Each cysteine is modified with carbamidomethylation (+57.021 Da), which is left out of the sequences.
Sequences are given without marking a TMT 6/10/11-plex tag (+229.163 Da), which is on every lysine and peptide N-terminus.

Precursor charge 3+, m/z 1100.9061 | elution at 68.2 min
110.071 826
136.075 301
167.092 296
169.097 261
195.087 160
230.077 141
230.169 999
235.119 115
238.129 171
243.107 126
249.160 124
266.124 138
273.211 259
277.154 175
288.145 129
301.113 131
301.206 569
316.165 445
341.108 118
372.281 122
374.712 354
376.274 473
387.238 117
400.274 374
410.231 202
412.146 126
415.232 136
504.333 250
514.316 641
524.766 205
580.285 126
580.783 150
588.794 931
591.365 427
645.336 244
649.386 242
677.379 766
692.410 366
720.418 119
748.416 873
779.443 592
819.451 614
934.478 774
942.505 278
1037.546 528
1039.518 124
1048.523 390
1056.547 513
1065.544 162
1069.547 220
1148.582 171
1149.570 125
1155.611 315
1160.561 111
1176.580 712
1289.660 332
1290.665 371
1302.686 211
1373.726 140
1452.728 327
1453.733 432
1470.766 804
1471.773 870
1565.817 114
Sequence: AVNYAADNQIYIAGHPAFVNYSTSQK (confidence 0.99)
Chemical formula: C144[13C]8H228N36[15N]2O44
Intensity explained: 82%
Backbone bonds with an ion: 23 of 25
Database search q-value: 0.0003
Neutral mass: 3299.696 Da
Peptide ends: one end was not made by the enzyme
Ion assignments: 376.27 -> y1 | 504.33 -> y2 | 591.37 -> y3 | 692.41 -> y4 | 779.44 -> y5 | 942.51 -> y6 | 1056.55 -> y7 | 1155.61 -> y8 | 1302.69 -> y9 | 1373.73 -> y10 | 1470.77 -> y11 | 301.21 -> b1 | 400.27 -> b2 | 514.32 -> b3 | 677.38 -> b4 | 748.42 -> b5 | 819.45 -> b6 | 934.48 -> b7 | 1048.52 -> b8 | 1176.58 -> b9 | 1289.66 -> b10 | 1452.73 -> b11 | 1565.82 -> b12 | 1039.52 -> y7-NH3 | 273.21 -> a1 | 372.28 -> a2 | 649.39 -> a4 | 720.42 -> a5 | 1148.58 -> a9 | 167.09 -> internal GH-CO | 169.10 -> internal PA | 195.09 -> internal GH | 230.08 -> internal DN | 235.12 -> internal HP | 243.11 -> internal NQ | 249.16 -> internal IY-CO | 266.12 -> internal AGH | 277.15 -> internal IY | 301.11 -> internal ADN | 316.17 -> internal PAF | 415.23 -> internal PAFV | 110.07 -> imm. H | 136.08 -> imm. Y | 230.17 -> cleaved tag | 1290.67 -> b10 isotope | 1453.73 -> b11 isotope | 1471.77 -> y11 isotope

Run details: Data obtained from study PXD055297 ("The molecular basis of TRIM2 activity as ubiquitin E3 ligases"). Species in the dataset: Homo sapiens and Mus musculus. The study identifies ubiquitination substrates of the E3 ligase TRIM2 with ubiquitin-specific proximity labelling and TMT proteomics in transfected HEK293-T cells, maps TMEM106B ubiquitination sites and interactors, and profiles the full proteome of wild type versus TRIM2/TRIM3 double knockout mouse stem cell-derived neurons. Sample conditions: method: TMT isobaric labelling, high pH reversed-phase fractionation, nanoLC-MS/MS DDA; fraction: fraction 3. Digestion of the proteins employed trypsin. MS2 fragmentation method: HCD.